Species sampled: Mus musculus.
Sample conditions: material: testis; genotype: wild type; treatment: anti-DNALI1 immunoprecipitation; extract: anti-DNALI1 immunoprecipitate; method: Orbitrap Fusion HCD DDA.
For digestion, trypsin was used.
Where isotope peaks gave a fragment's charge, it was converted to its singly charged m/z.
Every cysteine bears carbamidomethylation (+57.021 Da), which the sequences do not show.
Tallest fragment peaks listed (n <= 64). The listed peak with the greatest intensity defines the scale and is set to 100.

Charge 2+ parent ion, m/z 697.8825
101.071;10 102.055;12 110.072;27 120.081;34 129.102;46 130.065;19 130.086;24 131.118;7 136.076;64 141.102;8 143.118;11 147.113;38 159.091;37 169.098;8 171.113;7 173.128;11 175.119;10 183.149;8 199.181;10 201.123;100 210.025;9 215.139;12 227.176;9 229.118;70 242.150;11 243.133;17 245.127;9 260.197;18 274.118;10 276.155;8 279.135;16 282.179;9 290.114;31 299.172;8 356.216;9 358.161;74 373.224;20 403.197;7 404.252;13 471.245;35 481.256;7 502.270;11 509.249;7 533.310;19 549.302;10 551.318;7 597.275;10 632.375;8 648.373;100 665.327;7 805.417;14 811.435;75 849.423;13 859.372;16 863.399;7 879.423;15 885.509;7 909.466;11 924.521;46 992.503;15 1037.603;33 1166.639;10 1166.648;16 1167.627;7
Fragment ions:
- 147.113: y1 +K
- 276.155: y2 +E
- 404.252: y3 +K
- 551.318: y4 +F
- 648.373: y5 +P
- 811.435: y6 +Y
- 924.521: y7 +L
- 1037.603: y8 +L
- 1166.648: y9 +E
- 229.118: b2 +DL
- 358.161: b3 +E
- 471.245: b4 +L
- 129.102: y1-H2O
- 130.086: y1-NH3
- 533.310: y4-H2O
- 201.123: a2
- 199.181: internal-LL-CO
- 215.139: internal-LE-CO
- 227.176: internal-LL
- 243.133: internal-LE
- 245.127: internal-PF
- 356.216: internal-LEL
- 373.224: internal-PFK
- 502.270: internal-PFKE
- 102.055: Imm-E
- 120.081: Imm-F
- 136.076: Imm-Y
Top hit: DLELLYPFKEK (confident)
PTMs: none
Monoisotopic mass: 1393.7493 Da
Intensity explained: 67%
Bond coverage: 9 of 10
From protein: Epoxide hydrolase 1 (Ephx1, Q9D379)
Position in protein: 278-288
Protein's organism: Mus musculus